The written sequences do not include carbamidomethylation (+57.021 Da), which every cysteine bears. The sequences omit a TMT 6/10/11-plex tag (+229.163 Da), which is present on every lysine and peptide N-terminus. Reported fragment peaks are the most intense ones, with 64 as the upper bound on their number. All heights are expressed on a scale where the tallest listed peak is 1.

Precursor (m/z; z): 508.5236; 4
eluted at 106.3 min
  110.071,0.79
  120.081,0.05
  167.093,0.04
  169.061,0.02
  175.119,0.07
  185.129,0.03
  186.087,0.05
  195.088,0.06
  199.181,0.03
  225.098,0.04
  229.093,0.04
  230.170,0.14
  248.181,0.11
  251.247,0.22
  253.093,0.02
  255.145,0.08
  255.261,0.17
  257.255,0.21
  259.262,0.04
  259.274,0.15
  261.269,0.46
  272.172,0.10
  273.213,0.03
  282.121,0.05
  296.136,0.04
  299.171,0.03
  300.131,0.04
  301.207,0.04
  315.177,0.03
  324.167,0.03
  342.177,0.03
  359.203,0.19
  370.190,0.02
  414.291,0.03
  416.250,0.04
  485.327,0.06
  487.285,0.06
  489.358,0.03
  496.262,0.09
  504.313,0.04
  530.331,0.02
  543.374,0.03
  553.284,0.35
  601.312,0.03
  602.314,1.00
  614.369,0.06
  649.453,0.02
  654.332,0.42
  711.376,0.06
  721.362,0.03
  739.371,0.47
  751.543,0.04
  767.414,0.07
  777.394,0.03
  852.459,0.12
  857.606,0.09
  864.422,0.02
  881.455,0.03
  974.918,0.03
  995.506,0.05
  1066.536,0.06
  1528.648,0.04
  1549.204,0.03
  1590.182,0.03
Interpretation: WADHLLANNLTGHSPR
Posterior probability: 99%
Other contenders: nothing close
Formula: C87[13C]4H140N27[15N]O25
Monoisotopic mass: 2030.0649 Da
Precursor error: +0.2 ppm
Matched intensity: 68%
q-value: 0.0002
Protein's organism: Mytilus galloprovincialis
Precursor neutral mass: 2030.065 Da
Residues the ladder does not order: none
Peak assignments: 110.07: imm. H, 167.09: internal GH-CO, 175.12: y1, 185.13: internal LA, 186.09: internal AN, 195.09: internal GH, 225.10: internal HS, 229.09: internal NN, 230.17: whole tag, 253.09: internal DH, 255.15: y2-NH3, 272.17: y2, 282.12: internal GHS, 296.14: internal TGH, 299.17: internal LAN, 300.13: internal ANN, 342.18: y3-NH3, 359.20: y3, 370.19: b4(2+), 416.25: b1, 487.29: b2, 496.26: y4, 553.28: y5, 602.31: b3, 654.33: y6, 711.38: a4, 721.36: b4-H2O, 739.37: b4, 767.41: y7, 852.46: b5, 881.46: y8, 995.51: y9, 1066.54: y10

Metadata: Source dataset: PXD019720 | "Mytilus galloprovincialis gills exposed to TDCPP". Sample from Mytilus galloprovincialis. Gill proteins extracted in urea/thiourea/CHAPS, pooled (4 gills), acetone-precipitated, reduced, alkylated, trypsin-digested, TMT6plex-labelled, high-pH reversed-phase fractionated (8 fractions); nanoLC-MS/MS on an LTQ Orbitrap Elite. Experimental condition: run type: fraction series; material: gills; mixed conditions: control, solvent control (acetone) and TDCPP 10 µg/L at 7 and 28 days; extract: high pH reversed-phase peptide fraction; fraction: fraction 7. Proteins were digested with trypsin. Recorded on LTQ Orbitrap Elite.